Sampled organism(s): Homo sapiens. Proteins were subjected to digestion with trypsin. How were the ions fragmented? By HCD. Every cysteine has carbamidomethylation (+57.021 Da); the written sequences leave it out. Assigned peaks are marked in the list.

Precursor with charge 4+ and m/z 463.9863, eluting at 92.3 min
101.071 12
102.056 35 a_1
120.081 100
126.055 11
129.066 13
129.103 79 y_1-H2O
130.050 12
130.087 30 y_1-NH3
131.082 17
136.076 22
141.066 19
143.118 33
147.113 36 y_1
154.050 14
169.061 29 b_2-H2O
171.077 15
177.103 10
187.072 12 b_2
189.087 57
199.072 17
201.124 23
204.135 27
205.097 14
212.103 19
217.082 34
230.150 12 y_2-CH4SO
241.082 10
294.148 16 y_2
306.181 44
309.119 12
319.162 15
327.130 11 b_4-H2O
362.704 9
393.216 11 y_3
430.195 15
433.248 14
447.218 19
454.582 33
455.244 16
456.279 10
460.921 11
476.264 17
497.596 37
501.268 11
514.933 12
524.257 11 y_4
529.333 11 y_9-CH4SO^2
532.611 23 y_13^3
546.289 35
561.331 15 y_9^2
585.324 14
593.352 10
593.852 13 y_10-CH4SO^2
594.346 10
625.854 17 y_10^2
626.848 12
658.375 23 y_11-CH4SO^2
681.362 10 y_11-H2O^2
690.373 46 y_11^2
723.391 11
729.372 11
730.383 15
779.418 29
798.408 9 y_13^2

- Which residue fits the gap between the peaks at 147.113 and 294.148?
  The peaks are 147.035 apart, matching methionine (M) with oxidation with residue mass 147.035.

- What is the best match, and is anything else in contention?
  EGASEEEIRLSKMVM[Oxidation]K [almost certain, 98%]